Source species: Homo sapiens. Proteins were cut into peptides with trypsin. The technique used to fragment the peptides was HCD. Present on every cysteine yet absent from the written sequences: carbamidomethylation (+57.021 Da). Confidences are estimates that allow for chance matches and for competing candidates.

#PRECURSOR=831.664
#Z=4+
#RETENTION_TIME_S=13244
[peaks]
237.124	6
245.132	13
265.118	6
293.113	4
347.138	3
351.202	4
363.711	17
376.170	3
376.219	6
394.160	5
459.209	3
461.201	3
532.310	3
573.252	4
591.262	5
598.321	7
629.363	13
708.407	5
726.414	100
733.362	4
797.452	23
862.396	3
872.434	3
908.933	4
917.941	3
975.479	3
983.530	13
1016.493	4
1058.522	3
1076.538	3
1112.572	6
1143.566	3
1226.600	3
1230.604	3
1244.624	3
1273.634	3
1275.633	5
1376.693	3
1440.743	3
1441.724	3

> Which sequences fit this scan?
MIMTNPIATGKDPTFDTITYEWAPPGVTQK
Confidence: secure

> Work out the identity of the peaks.
y3 = 376.219, y5 = 532.310, y6 = 629.363, y7 = 726.414, y7²⁺ = 363.711, y8 = 797.452, y9 = 983.530, y10 = 1112.572, y11 = 1275.633, y12 = 1376.693, y22²⁺ = 1226.600, b2 = 245.132, b3 = 376.170, b5 = 591.262, b8 = 872.434, b12 = 1273.634, b17²⁺ = 917.941, y7-H2O = 708.407, b4-H2O = 459.209, b5-H2O = 573.252, b17-H2O²⁺ = 908.933, b19-NH3²⁺ = 1016.493, int TY-CO = 237.124, int TY = 265.118, int YE = 293.113, int MTN = 347.138, int PPGV = 351.202, int TYE = 394.160, int DPTF = 461.201

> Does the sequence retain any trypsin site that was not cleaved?
1, namely after K11.

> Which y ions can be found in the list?
y3, y5, y6, y7, y8, y9, y10, y11, y12 and y22.

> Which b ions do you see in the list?
b2, b3, b5, b8, b12 and b17.